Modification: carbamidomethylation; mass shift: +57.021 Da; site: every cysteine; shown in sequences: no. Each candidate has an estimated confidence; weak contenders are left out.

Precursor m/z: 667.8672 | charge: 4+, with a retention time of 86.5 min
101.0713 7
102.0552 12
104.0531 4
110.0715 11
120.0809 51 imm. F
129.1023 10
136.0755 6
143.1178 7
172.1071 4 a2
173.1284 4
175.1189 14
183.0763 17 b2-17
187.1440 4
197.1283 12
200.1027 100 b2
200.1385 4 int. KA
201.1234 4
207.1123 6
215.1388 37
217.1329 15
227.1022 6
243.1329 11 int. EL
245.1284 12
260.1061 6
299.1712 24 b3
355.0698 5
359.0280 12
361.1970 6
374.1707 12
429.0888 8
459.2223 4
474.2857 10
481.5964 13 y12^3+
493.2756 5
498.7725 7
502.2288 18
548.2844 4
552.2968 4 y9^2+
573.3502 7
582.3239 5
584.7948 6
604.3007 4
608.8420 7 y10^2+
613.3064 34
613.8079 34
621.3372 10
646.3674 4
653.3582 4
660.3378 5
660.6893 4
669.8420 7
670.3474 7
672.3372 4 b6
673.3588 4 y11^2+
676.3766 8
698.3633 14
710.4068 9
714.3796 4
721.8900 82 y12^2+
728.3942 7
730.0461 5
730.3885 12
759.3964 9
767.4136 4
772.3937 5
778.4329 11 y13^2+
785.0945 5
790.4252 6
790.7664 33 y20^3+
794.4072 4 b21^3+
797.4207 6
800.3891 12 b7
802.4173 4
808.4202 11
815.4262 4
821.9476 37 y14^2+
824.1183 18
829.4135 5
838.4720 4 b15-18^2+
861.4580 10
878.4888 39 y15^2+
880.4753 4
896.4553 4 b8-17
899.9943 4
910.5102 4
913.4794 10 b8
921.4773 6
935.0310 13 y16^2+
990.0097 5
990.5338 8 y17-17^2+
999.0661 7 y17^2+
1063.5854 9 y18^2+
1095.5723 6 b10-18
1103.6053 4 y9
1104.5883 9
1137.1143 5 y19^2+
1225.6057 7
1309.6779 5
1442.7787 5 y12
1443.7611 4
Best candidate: AQVPFEQILSLPELKAN[Deamidated]PFKERI
Conf.: strong
Mods: deamidation on N17
Matched intensity: 48%
Bond coverage: 14 of 22
Protein match: Calcium and integrin-binding protein 1 (CIB1, Q99828)
Neutral mass: 2667.440 Da
Residues the ladder does not order: A1-Q2, K15-E21, R22-I23

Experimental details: Organism of origin: Homo sapiens. The sample: extract: K-GG peptide immunoprecipitation; dose: 10 mg protein input. Precursor fragmentation: HCD.